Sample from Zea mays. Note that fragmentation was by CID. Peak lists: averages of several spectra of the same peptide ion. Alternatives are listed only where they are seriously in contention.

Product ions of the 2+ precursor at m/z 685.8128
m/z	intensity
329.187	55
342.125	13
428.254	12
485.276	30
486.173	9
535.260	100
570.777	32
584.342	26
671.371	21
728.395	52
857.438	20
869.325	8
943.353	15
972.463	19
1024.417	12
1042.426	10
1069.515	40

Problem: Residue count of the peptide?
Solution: Peptide length = 14 residues.

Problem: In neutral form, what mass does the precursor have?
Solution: Multiplying (m/z − 1.00728) by 2 gives a neutral mass of 1369.611 Da.

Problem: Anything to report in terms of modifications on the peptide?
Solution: Modifications to report: none.

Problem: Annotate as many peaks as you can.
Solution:
329.187 → y3+
428.254 → y4+
485.276 → y5+
584.342 → y6+
671.371 → y7+
728.395 → y8+
857.438 → y9+
972.463 → y10+
1069.515 → y11+
535.260 → y11++
570.777 → y12++
943.353 → b10+
1042.426 → b11+
1024.417 → b11-H2O+
342.125 → int. PDE
486.173 → int. PDEGS

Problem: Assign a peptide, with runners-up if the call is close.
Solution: {"DDAPDEGSVGVPGR": 0.99}

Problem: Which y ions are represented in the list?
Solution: y3, y4, y5, y6, y7, y8, y9, y10, y11 and y12.

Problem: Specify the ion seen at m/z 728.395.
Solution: mz=728.395; ion=y8+; description=the last 8 residues (GSVGVPGR), charge 1+

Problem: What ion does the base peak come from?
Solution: You are looking at y11++ at m/z 535.260, which corresponds to the last 11 residues (PDEGSVGVPGR), charge 2+.

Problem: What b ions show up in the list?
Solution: b10 and b11.